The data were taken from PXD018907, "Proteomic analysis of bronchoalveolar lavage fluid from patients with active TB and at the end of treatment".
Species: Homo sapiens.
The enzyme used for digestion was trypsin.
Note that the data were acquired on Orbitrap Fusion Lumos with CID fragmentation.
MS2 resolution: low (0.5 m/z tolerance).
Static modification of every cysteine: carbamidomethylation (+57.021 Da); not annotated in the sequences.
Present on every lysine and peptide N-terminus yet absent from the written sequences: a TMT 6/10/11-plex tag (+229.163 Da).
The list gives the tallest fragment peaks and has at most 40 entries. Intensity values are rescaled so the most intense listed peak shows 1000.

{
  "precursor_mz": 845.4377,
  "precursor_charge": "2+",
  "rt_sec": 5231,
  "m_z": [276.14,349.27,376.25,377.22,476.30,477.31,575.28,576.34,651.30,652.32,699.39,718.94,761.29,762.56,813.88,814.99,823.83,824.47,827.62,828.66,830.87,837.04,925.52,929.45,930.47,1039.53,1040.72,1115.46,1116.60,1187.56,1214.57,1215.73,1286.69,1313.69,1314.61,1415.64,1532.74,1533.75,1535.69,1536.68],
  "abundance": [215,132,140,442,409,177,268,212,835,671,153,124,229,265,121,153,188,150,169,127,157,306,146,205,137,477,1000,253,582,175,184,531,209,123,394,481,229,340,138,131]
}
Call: FVVGEYDFVETR
How sure: 99%
Lower-ranked matches: none
Modifications: only the fixed ones; Mass error: -0.3 ppm; Intensity explained: 36%; Bonds covered: 6 of 11; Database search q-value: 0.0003; Neutral mass: 1688.861 Da; Peptide ends: one end was not made by the enzyme; Stretches of unproven order: G4-E5, Y6-D7, F8-E10, T11-R12
Fragment matches: 276.14 [y2], 349.27 [a1], 377.22 [b1], 476.30 [b2], 477.31 [b2 M+1], 575.28 [b3], 651.30 [y5], 761.29 [b5], 929.45 [y7], 930.47 [y7 M+1], 1039.53 [b7], 1115.46 [y9], 1214.57 [y10], 1313.69 [y11]